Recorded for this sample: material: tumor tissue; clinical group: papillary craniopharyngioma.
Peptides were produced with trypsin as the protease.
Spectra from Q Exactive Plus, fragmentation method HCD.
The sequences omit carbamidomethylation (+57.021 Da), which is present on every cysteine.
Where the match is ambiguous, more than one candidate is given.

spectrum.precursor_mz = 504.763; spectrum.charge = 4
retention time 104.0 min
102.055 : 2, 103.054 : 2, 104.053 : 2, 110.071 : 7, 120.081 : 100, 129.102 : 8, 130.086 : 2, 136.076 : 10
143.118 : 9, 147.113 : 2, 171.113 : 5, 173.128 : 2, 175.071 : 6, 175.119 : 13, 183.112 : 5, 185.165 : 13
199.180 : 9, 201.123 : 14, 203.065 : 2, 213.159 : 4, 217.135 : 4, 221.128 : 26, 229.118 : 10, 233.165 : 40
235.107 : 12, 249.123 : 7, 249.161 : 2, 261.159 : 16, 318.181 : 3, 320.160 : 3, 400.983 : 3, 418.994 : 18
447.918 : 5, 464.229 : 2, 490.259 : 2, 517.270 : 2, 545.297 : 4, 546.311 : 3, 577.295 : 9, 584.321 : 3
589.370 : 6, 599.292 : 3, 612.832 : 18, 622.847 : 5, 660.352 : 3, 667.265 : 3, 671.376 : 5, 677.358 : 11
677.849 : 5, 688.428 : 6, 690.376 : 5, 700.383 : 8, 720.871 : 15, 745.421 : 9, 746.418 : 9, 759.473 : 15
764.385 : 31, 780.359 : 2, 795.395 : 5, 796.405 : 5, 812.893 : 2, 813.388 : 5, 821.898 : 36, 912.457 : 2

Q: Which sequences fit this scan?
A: FLIDSSEGVRPDGFAHIR, 99%

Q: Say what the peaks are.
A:
mz,ion
102.055,immonium E
110.071,immonium H
120.081,immonium F
175.071,int(SS)
175.119,y1
201.123,int(ID-CO)
203.065,int(DS)
229.118,int(ID)
233.165,a2
261.159,b2
584.321,y10 2+
612.832,y11 2+
677.358,y12 2+
700.383,y6
720.871,y13 2+
764.385,y14 2+
812.893,y15-H2O 2+
813.388,y15-NH3 2+
821.898,y15 2+
912.457,y8

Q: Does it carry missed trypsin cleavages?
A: It has none.

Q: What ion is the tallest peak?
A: The peak at m/z 120.081 belongs to immonium F, i.e. the immonium ion of phenylalanine.